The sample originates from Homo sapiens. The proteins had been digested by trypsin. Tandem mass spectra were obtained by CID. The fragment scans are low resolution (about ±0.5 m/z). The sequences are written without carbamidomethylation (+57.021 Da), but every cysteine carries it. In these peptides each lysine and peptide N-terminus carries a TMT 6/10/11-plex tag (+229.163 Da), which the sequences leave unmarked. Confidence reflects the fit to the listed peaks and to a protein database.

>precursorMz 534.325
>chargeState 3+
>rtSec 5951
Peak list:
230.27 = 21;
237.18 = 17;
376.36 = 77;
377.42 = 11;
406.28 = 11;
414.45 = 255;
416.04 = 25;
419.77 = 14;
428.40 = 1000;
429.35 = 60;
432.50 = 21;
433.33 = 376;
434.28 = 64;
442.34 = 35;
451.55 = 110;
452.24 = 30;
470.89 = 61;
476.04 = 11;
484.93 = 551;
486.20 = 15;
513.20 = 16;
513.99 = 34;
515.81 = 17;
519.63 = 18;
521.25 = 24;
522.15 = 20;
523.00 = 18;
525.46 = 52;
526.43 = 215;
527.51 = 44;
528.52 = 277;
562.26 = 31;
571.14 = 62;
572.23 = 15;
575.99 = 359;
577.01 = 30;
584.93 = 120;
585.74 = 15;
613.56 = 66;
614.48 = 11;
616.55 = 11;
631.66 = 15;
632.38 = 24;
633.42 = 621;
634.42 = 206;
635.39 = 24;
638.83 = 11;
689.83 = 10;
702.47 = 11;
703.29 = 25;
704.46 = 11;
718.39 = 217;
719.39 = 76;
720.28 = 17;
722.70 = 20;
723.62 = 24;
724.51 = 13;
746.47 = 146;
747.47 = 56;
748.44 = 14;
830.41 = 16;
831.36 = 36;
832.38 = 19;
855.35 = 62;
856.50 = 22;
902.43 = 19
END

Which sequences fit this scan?
VAGNFHITVGK (confidence 99%)

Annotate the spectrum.
y(2)+ (433.33), y(4)+ (633.42), y(5)+ (746.47), y(6)++ (442.34), b(5)+ (718.39), b(6)+ (855.35), b(6)++ (428.40), b(7)++ (484.93), b(9)++ (584.93), b(10)++ (613.56), b(8)-H2O++ (526.43), b(9)-H2O++ (575.99), precursor-H2O+++ (528.52), y(2)+ isotope (434.28), y(4)+ isotope (634.42), b(5)+ isotope (719.39), y(5)+ isotope (747.47), b(6)+ isotope (856.50)

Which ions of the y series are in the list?
y2, y4, y5 and y6.

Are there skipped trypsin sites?
There are none.

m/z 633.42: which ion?
Peak m/z 633.42 -> y(4)+: the last 4 residues (TVGK), charge 1+.